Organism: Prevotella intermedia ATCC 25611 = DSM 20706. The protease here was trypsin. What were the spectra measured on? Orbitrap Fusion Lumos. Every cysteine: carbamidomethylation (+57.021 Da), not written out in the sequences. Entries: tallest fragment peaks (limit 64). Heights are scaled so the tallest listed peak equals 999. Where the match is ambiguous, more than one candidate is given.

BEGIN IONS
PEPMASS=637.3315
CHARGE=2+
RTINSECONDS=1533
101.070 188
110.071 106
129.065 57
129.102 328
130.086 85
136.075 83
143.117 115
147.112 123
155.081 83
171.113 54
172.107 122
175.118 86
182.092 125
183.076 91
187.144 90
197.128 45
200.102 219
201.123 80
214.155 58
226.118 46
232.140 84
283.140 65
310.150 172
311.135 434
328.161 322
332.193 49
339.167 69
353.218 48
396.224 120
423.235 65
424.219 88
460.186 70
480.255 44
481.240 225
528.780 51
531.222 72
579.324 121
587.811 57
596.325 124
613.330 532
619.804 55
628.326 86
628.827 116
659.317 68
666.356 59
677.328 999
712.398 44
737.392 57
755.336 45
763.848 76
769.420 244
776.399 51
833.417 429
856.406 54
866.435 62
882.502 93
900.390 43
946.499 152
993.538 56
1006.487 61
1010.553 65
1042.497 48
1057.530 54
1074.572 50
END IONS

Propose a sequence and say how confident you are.
1) QAQIGVPTM[Oxidation]NAK | firm, 99%

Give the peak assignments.
y1 = 147.112 | y3 = 332.193 | y6 = 677.328 | y6++ = 339.167 | y7 = 776.399 | y8 = 833.417 | y9 = 946.499 | b2 = 200.102 | b3 = 328.161 | y1-H2O = 129.102 | y1-NH3 = 130.086 | y2-NH3 = 201.123 | y6-CH4SO = 613.330 | y6-H2O = 659.317 | y7-CH4SO = 712.398 | y8-CH4SO = 769.420 | y9-CH4SO = 882.502 | y10-NH3 = 1057.530 | y10-H2O++ = 528.780 | b2-H2O = 182.092 | b2-NH3 = 183.076 | b3-H2O = 310.150 | b3-NH3 = 311.135 | b4-H2O = 423.235 | b4-NH3 = 424.219 | b5-H2O = 480.255 | b5-NH3 = 481.240 | b6-H2O = 579.324 | a1 = 101.070 | a2 = 172.107 | prec-H2O++ = 628.326 | int. IG-CO = 143.117 | int. IG = 171.113 | int. VP = 197.128 | int. PTM[Oxidation]N = 460.186 | int. PTM[Oxidation]NA = 531.222 | prec-H2O++ isotope = 628.827

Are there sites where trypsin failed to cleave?
The peptide contains none.